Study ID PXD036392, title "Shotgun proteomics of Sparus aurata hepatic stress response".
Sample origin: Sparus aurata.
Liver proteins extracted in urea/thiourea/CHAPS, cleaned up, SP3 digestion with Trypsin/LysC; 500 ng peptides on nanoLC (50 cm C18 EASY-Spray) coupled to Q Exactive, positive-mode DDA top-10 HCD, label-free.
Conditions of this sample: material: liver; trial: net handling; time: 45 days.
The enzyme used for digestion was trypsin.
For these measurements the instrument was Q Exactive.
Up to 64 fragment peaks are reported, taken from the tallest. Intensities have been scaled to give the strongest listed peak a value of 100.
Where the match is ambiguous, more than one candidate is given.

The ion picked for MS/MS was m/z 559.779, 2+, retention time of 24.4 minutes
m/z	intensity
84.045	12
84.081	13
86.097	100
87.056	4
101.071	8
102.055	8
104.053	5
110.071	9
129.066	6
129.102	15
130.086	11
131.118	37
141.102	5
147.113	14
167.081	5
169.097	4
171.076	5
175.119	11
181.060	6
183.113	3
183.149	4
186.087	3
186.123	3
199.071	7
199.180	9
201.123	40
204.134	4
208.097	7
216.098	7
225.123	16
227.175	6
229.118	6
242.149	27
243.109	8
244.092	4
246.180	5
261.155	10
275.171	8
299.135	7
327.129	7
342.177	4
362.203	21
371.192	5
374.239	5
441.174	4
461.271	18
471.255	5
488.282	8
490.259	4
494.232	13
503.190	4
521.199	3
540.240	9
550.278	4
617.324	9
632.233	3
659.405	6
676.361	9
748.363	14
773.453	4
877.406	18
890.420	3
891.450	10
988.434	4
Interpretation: LQEMENQVK
Probability: 0.99
PTMs: none; Chemical formula: C46H79N13O17S; Calculated monoisotopic mass: 1117.5438 Da; Share of listed intensity explained: 49%; Bond coverage: 7 of 8; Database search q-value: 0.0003; Source protein: Myosin, heavy chain 11a, smooth muscle (MYH11, A0A671WNR2); Residues whose order the peaks leave open: L1-Q2
Matched peaks: 147.11 [y(1)], 246.18 [y(2)], 374.24 [y(3)], 488.28 [y(4)], 617.32 [y(5)], 748.36 [y(6)], 877.41 [y(7)], 242.15 [b(2)], 371.19 [b(3)], 129.10 [y(1)-H2O], 130.09 [y(1)-NH3], 471.26 [y(4)-NH3], 988.43 [y(8)-NH3], 494.23 [y(8)-H2O^2], 225.12 [b(2)-NH3], 342.18 [internal NQV], 503.19 [internal MENQ], 84.05 [imm E-H2O], 84.08 [imm K-NH3], 86.10 [imm L/I], 87.06 [imm N], 101.07 [imm Q], 102.06 [imm E], 104.05 [imm M]
Apparently also in the isolation window: ESGANVVVTGGK, charge 2, m/z 559.30; its peaks: 204.13 [y(2)], 261.16 [y(3)], 362.20 [y(4)], 461.27 [y(5)], 659.41 [y(7)], 773.45 [y(8)]